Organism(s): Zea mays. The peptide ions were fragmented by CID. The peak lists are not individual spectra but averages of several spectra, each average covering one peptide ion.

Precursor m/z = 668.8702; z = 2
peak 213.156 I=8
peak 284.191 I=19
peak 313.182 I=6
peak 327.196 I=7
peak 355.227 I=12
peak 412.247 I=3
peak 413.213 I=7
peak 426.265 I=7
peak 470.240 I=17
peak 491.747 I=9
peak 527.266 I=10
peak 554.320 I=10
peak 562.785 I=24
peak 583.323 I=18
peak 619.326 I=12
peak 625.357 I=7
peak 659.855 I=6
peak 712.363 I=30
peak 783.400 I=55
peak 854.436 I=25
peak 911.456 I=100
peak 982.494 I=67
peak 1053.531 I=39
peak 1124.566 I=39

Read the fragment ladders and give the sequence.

The precursor ion at m/z 668.8702 carries charge 2+, so its neutral mass is 1335.726 Da.

The y ions, taken from the C-terminus, build up from water plus a proton (19.018):
y? 413.213: +394.195 = an open gap
y? 470.240: +57.027 = G
y? 583.323: +113.083 = L/I
y? 712.363: +129.040 = E
y? 783.400: +71.037 = A
y? 854.436: +71.036 = A
y? 911.456: +57.020 = G
y? 982.494: +71.038 = A
y? 1053.531: +71.037 = A
y? 1124.566: +71.035 = A
Going from the last y ion to the whole peptide (MH+): 212.17 = tentatively L/I + V, order unknown

For the b series, read from the N-terminus and start from a proton (1.007):
b2 213.156: +212.149 = tentatively L/I + V, order unknown
b3 284.191: +71.035 = A
b4 355.227: +71.036 = A
b5 426.265: +71.038 = A
b? 554.320: +128.055 = tentatively Q, or A + G, order unknown
b? 625.357: +71.037 = A

That gives <212.149>AAAGAAELG<394.195>; these steps do not settle the rest. I and L are not distinguished.

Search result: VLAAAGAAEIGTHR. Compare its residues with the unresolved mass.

212.149 Da is VL, whose residues add up to 212.152.
394.195 Da is THR, whose residues add up to 394.208.
Whole peptide: calculated 1335.726 Da, measured 1335.726.

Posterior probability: 99%
Fragment matches: 213.16 is b2, 284.19 is b3, 327.20 is internal LAAA, 355.23 is b4, 413.21 is y3, 426.27 is b5, 470.24 is y4, 491.75 is y10++, 527.27 is y11++, 554.32 is b7, 562.79 is y12++, 583.32 is y5, 619.33 is y13++, 625.36 is b8, 659.86 is precursor-H2O++, 712.36 is y6, 783.40 is y7, 854.44 is y8, 911.46 is y9, 982.49 is y10, 1053.53 is y11, 1124.57 is y12